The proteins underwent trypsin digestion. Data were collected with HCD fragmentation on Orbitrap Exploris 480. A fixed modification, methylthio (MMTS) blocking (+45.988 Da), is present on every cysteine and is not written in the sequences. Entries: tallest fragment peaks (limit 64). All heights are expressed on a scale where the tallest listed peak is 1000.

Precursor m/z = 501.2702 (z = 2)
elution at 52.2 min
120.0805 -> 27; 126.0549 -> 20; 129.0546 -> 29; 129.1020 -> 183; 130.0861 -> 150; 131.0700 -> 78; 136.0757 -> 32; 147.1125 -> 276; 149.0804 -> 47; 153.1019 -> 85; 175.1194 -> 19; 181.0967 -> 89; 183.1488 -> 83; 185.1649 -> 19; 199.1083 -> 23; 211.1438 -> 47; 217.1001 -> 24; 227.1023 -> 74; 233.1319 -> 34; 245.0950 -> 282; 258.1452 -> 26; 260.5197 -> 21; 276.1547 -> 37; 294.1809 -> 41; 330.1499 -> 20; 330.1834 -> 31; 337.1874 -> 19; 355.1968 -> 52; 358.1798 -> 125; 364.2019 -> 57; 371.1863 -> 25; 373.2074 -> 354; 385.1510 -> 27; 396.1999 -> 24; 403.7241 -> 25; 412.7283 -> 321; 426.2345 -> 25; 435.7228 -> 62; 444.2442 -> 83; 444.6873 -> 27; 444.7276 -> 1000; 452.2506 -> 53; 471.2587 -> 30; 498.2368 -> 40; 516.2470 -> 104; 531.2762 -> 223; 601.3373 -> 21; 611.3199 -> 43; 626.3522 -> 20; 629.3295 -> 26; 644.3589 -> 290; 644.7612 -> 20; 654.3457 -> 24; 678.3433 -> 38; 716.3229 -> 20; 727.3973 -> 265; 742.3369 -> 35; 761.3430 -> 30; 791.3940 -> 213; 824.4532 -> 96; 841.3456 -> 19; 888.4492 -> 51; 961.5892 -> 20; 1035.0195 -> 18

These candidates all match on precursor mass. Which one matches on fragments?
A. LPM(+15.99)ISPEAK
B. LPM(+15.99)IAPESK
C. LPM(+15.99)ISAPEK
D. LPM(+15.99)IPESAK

Answer: C
Tally of matched b and y ions: 11 for A, 10 for B, 14 for C and 10 for D.

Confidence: 99%
What each peak is: {"129.10": "y_1-H2O", "130.09": "y_1-NH3", "147.11": "y_1", "183.15": "a_2", "199.11": "int(PE-CO)", "211.14": "b_2", "217.10": "int(PM(+15.99)-CO)", "227.10": "int(PE)", "245.10": "int(PM(+15.99))", "258.15": "y_2-H2O", "276.15": "y_2", "294.18": "b_3-CH4SO", "330.18": "a_3", "355.20": "y_3-H2O", "358.18": "b_3", "364.20": "y_7-CH4SO 2+", "373.21": "y_3", "396.20": "y_7 2+", "412.73": "y_8-CH4SO 2+", "426.23": "y_4-H2O", "435.72": "y_8-H2O 2+", "444.24": "y_4", "444.73": "y_8 2+", "471.26": "b_4", "516.25": "int(PM(+15.99)ISA)", "531.28": "y_5", "601.34": "a_6", "611.32": "b_6-H2O", "626.35": "y_6-H2O", "629.33": "b_6", "644.36": "y_6", "727.40": "y_7-CH4SO", "791.39": "y_7", "824.45": "y_8-CH4SO", "888.45": "y_8"}